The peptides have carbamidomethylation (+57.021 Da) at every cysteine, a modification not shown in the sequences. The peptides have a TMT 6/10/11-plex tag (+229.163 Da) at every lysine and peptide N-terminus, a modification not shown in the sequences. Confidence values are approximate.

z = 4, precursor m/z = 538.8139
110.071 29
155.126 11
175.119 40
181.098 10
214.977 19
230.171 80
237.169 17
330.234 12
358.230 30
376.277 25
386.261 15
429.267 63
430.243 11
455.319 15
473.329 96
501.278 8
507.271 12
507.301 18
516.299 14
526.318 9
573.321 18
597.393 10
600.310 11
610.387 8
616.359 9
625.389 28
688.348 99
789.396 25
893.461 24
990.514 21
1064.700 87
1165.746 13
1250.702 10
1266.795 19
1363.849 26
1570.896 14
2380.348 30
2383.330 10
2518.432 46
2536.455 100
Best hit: QASGDTPTTPKHPK
Probability: 99%
Not ruled out: none
Modifications: only the fixed ones
Error: +0.4 ppm
Organism: Homo sapiens
Order not fixed by the main ion series: P10-K11
Matched peaks: {"b5+": 688.348, "y2+": 473.329, "y5+": 1064.700, "cleaved tag": 230.171, "b2+": 429.267, "b1+": 358.230, "imm. H": 110.071, "y7-NH3++": 625.389, "y8+": 1363.849, "b6+": 789.396, "y1+": 376.277, "y7+": 1266.795, "b4+": 573.321, "y2++": 237.169, "y2-H2O+": 455.319, "b3+": 516.299, "y6+": 1165.746, "a1+": 330.234, "y3+": 610.387}

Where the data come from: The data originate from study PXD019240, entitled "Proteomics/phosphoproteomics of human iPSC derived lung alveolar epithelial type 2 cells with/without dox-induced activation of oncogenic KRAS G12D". Species: Homo sapiens. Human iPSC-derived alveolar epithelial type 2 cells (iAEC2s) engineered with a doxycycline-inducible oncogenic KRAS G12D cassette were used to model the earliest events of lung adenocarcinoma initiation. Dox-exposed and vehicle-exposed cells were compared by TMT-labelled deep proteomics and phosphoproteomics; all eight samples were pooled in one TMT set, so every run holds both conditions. Peptides were generated by digestion with trypsin. Which instrument? Q Exactive HF-X. Peaks come from MaxQuant's processed lists, in which most multiply charged fragments are given as 1+.